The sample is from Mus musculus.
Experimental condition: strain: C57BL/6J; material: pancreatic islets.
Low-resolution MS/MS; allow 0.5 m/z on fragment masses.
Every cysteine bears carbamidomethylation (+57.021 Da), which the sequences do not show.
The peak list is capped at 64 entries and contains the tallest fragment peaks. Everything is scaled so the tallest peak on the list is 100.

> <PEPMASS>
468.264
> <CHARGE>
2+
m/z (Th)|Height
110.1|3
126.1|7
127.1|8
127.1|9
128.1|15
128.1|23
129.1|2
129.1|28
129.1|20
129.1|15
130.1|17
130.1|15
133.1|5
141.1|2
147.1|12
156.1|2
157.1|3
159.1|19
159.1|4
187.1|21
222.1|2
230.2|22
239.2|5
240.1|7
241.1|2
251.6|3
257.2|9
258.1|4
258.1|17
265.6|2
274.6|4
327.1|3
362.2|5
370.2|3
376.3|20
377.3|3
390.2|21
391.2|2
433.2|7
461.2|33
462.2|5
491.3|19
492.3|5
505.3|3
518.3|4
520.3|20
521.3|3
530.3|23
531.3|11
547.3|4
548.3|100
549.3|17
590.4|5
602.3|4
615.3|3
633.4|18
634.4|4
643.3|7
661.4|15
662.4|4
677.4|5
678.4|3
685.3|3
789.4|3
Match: GTVSVTVSGK isolated at M+1
Certainty: likely
Other contenders: EM[Oxidation]IASLKK, long shot
Matched peaks, assuming the first: 129.1 (y1-H2O) | 141.1 (b2-H2O) | 147.1 (y1) | 159.1 (b2) | 187.1 (y2-NH3) | 230.2 (a3) | 240.1 (b3-H2O) | 258.1 (b3) | 327.1 (b4-H2O) | 390.2 (y4) | 391.2 (y4 isotope) | 491.3 (y5) | 492.3 (y5 isotope) | 590.4 (y6) | 677.4 (y7) | 678.4 (y7 isotope)